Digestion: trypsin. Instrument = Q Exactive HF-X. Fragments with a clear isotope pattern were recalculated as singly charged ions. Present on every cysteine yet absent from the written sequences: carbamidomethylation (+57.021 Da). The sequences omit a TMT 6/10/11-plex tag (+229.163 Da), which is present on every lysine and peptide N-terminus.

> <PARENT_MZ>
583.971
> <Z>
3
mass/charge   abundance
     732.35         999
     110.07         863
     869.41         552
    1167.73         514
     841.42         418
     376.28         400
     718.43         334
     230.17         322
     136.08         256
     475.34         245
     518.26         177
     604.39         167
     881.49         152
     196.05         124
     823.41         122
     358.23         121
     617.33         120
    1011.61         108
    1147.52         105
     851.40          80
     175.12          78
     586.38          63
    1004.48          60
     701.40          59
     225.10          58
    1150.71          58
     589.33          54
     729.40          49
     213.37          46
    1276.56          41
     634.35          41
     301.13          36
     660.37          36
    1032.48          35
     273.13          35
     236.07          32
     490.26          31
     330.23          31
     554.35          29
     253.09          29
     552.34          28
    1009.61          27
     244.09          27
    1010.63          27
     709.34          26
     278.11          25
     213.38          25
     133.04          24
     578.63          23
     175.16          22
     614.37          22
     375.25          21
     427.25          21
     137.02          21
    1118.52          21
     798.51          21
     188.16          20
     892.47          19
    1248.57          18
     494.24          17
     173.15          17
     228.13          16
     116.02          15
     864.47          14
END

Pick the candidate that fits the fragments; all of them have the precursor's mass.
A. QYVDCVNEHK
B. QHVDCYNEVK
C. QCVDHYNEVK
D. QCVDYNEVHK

Option C, QCVDHYNEVK. Looking at matched b and y ions, we get 2 for A, 8 for B, 11 for C and 5 for D.

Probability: 99%
What each peak is:
immonium H: 110.07
immonium C(cam): 133.04
immonium Y: 136.08
DH-CO internal: 225.10
cleaved tag: 230.17
NE internal: 244.09
DH internal: 253.09
HY-CO internal: 273.13
YN internal: 278.11
HY internal: 301.13
a1: 330.23
b1: 358.23
y1: 376.28
y2: 475.34
a2: 490.26
b2: 518.26
y3-H2O: 586.38
a3: 589.33
y3: 604.39
b3: 617.33
y4-NH3: 701.40
y4: 718.43
b4: 732.35
a5: 841.42
b5-H2O: 851.40
y5-NH3: 864.47
b5: 869.41
y5: 881.49
a6: 1004.48
b6: 1032.48